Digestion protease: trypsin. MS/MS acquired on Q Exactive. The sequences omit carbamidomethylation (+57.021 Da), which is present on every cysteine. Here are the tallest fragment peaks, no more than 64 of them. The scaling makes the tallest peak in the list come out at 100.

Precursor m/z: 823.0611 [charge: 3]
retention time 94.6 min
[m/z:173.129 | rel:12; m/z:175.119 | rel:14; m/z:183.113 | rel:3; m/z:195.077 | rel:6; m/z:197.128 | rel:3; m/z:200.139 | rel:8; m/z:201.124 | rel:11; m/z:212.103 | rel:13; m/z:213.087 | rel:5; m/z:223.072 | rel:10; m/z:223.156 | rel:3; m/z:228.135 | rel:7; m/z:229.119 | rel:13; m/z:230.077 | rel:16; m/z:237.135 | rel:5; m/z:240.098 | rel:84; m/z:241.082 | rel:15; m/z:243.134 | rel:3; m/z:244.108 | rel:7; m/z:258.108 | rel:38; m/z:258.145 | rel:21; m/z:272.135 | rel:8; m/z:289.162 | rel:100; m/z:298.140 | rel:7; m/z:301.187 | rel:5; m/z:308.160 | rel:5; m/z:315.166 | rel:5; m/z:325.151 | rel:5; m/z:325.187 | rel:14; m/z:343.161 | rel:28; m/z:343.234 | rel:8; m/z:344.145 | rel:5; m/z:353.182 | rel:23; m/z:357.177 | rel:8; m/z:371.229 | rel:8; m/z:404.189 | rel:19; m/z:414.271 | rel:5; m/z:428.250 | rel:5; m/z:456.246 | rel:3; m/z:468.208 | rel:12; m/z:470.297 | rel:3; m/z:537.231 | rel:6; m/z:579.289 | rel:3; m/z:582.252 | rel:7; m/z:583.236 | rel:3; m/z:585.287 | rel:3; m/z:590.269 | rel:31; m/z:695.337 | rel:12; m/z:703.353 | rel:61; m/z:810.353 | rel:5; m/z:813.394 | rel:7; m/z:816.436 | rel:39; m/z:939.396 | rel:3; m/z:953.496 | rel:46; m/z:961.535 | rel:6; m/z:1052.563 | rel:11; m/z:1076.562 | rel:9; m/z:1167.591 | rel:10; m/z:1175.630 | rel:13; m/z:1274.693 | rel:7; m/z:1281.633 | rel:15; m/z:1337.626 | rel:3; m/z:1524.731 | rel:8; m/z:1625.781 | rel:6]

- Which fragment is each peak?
  175.119 y1 +R, 289.162 y2 +N, 404.189 y3 +D, 590.269 y4 +W, 703.353 y5 +L, 816.436 y6 +I, 953.496 y7 +H, 1052.563 y8 +V, 1167.591 y9 +D, 1281.633 y10 +N, 1524.731 y12 +GW, 1625.781 y13 +T, 813.394 y13^2, 258.108 b2 +EQ, 272.135 y2-NH3, 240.098 b2-H2O, 241.082 b2-NH3, 353.182 b3-H2O, 468.208 b4-H2O, 582.252 b5-H2O, 583.236 b5-NH3, 695.337 b6-H2O, 200.139 internal-NL-CO, 201.124 internal-LD-CO, 228.135 internal-NL, 229.119 internal-LD, 230.077 internal-DN, 237.135 internal-VH, 243.134 internal-LE, 244.108 internal-GW, 343.161 internal-LDN, 357.177 internal-QLD, 456.246 internal-LDNL

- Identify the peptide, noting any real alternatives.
  EQLDNLETGWNDVHILWDNR, 99%

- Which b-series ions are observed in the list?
  b2.

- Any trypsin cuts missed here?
  No site was missed.